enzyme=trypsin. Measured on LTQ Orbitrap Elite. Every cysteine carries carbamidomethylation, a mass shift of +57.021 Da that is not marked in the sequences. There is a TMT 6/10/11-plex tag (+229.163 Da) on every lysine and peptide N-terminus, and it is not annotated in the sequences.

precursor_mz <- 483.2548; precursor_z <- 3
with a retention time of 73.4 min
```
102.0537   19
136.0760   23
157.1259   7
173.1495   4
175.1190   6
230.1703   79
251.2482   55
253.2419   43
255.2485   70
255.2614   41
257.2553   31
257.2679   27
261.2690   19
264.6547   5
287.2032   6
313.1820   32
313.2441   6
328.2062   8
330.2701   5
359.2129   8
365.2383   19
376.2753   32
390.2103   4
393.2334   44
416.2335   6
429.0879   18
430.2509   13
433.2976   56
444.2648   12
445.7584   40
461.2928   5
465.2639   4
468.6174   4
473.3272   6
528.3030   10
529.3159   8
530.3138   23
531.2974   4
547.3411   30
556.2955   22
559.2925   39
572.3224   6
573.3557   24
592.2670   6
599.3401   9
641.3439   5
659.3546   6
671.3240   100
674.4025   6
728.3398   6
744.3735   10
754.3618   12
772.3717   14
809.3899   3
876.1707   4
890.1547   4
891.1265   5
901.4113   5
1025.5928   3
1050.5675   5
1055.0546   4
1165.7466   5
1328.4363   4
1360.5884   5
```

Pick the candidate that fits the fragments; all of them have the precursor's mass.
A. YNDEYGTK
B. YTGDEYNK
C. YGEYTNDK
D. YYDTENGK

Result: D, YYDTENGK. The number of matched b and y ions is 2 for A, 2 for B, 2 for C and 8 for D.

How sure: 0.99
Ion assignments: Imm-E at 102.0537, Imm-Y at 136.0760, intact tag at 230.1703, a1 at 365.2383, y1 at 376.2753, b1 at 393.2334, y2 at 433.2976, a2 at 528.3030, y3-NH3 at 530.3138, y3 at 547.3411, b2 at 556.2955, y4-NH3 at 659.3546, b3 at 671.3240, a4 at 744.3735, b4-H2O at 754.3618, b4 at 772.3717, b5 at 901.4113